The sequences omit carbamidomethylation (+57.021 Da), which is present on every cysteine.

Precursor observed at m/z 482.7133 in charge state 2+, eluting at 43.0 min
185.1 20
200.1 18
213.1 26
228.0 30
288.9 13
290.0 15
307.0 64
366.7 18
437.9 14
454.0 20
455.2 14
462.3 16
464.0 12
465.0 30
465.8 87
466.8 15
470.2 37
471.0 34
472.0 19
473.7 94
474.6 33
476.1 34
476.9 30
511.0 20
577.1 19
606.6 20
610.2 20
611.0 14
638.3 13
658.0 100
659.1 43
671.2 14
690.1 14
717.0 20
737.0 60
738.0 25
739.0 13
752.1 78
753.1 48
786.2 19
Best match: NIPEGFQC, 0.99
Monoisotopic mass: 963.4120 Da
Mass error: +0.0 ppm
Matched intensity: 40%
Bond coverage: 3 of 7
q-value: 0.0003
Neutral mass: 963.412 Da
Order not fixed by the main ion series: N1-I2, P3-F6
Fragment ions: 228.0 -> b2, 288.9 -> y2-H2O, 307.0 -> y2 or b3-H2O, 454.0 -> y3 or b4, 473.7 -> parent-H2O^2, 511.0 -> y4 or b5, 658.0 -> b6, 659.1 -> b6 13C, 737.0 -> y6, 738.0 -> y6 13C, 786.2 -> b7

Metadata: Enzyme used for proteolysis: trypsin. The peptide ions were fragmented by CID. Expect fragment mass errors of up to 0.5 m/z.